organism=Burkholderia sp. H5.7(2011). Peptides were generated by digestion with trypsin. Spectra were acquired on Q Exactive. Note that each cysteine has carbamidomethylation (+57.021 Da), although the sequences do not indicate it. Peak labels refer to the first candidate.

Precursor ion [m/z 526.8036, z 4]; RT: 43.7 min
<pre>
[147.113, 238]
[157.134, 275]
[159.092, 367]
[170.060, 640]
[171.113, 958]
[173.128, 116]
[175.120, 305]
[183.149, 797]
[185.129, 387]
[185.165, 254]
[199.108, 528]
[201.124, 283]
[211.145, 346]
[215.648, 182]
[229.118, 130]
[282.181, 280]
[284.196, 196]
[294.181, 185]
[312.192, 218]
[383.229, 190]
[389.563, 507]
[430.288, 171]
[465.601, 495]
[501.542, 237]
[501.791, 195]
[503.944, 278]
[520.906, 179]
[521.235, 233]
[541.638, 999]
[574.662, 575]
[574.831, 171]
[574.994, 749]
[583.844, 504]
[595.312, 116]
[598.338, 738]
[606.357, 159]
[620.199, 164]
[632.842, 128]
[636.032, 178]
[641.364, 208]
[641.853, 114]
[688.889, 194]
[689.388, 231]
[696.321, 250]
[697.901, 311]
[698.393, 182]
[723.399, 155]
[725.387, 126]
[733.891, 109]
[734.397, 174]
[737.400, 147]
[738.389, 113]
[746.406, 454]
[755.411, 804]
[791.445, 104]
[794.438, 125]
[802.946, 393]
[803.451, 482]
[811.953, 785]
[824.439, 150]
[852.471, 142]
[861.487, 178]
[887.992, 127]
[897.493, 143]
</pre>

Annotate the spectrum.
175.120 [y1] | 430.288 [y3] | 215.648 [y3^2] | 583.844 [y10^2] | 389.563 [y10^3] | 697.901 [y12^2] | 465.601 [y12^3] | 755.411 [y13^2] | 503.944 [y13^3] | 811.953 [y14^2] | 541.638 [y14^3] | 861.487 [y15^2] | 574.662 [y15^3] | 598.338 [y16^3] | 636.032 [y17^3] | 501.542 [y18^4] | 199.108 [b2] | 312.192 [b3] | 383.229 [b4] | 574.831 [y10-18^2] | 632.842 [y11-17^2] | 688.889 [y12-18^2] | 689.388 [y12-17^2] | 746.406 [y13-18^2] | 802.946 [y14-18^2] | 294.181 [b3-18] | 723.399 [b14-17^2] | 171.113 [a2] | 284.196 [a3] | 157.134 [internal-LA-28] | 183.149 [internal-PL-28] | 185.129 [internal-LA] | 201.124 [internal-LD-28] | 211.145 [internal-PL] | 229.118 [internal-LD] | 282.181 [internal-PLA] | 501.791 [y18^4 13C] | 574.994 [y15^3 13C] | 803.451 [y14-18^2 13C]

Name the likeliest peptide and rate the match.
TPLAVLDLDGLRPTPDRVR
Estimated confidence: very strong
Could also be: none